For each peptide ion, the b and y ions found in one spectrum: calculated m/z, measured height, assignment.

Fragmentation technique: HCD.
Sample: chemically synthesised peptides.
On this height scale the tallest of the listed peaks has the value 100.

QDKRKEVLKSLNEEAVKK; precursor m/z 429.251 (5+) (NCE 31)
[147.113]=100 y1
[187.642]=4 y3++
[223.160]=23 y4++
[244.093]=18 b2
[275.208]=41 y2
[287.682]=4 y5++
[328.696]=2 b5++
[352.203]=6 y6++
[372.188]=4 b3
[374.276]=26 y3
[375.896]=4 b9+++
[404.907]=12 b10+++
[409.224]=24 y7++
[420.250]=14 y11+++
[442.602]=7 b11+++
[442.751]=13 b7++
[445.313]=52 y4
[465.766]=9 y8++
[480.616]=9 b12+++
[496.287]=8 y13+++
[499.293]=47 b8++
[509.282]=25 y9++
[523.630]=19 b13+++
[563.341]=14 b9++
[566.644]=9 b14+++
[573.330]=7 y10++
[574.356]=21 y5
[590.323]=5 b15+++
[606.857]=8 b10++
[656.384]=8 b5
[663.399]=7 b11++
[703.398]=17 y6
[720.420]=6 b12++
[817.441]=13 y7

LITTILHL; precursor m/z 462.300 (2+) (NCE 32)
[132.102]=6 y1
[227.175]=30 b2
[269.161]=100 y2
[328.223]=4 b3
[382.245]=27 y3
[396.753]=3 b7++
[429.271]=7 b4
[495.329]=11 y4
[596.377]=15 y5
[697.424]=92 y6
[792.498]=4 b7
[810.508]=9 y7

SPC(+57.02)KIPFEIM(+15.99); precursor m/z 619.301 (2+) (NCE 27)
[166.053]=100 y1
[185.092]=9 b2
[279.137]=59 y2
[345.123]=6 b3
[408.180]=2 y3
[415.715]=2 b7++
[473.218]=23 b4
[480.236]=27 b8++
[527.259]=3 y8++
[536.778]=15 b9++
[555.248]=4 y4
[575.785]=31 y9++
[586.302]=84 b5
[652.301]=74 y5
[683.354]=4 b6
[765.385]=12 y6
[830.423]=10 b7
[893.480]=10 y7
[959.466]=66 b8
[1053.511]=17 y8
[1072.550]=44 b9

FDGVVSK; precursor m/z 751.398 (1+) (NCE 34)
[147.113]=17 y1
[234.145]=63 y2
[263.103]=26 b2
[320.124]=100 b3
[333.213]=76 y3
[419.193]=70 b4
[432.282]=7 y4
[489.303]=42 y5
[518.261]=10 b5
[604.330]=8 y6
[605.293]=4 b6

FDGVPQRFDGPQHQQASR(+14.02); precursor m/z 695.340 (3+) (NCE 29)
[189.135]=3 y1
[263.103]=6 b2
[320.124]=20 b3
[370.694]=7 y6++
[419.193]=4 b4
[475.262]=4 y4
[483.249]=3 y8++
[511.760]=34 y9++
[603.321]=9 y5
[644.304]=4 b6
[740.380]=6 y6
[741.350]=4 b13++
[784.887]=3 y13++
[800.405]=3 b7
[805.379]=4 b14++
[833.414]=100 y14++
[911.459]=15 y16++
[968.972]=9 y17++
[1022.513]=5 y9
[1062.500]=16 b9
[1119.522]=1 b10
[1344.633]=2 b12